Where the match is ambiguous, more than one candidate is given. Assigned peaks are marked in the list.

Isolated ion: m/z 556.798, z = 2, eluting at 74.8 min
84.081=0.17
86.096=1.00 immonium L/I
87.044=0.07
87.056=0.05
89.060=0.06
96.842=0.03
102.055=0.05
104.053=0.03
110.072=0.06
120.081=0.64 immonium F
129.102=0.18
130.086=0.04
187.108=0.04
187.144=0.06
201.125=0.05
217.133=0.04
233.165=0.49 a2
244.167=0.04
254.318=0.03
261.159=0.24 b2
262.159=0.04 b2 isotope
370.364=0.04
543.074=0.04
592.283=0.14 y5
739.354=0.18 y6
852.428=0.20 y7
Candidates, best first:
1. FLLFSSWGR, 90%
Modified residues: none
Chemical formula: C55H77N13O12
Monoisotopic mass: 1111.5815 Da
Matched intensity: 73%
Cleavages seen: 3 of 8
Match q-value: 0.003
Neutral mass: 1111.581 Da

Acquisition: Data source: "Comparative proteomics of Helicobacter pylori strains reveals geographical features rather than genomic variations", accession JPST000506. Sample details: organism: Helicobacter pylori. Digest: trypsin.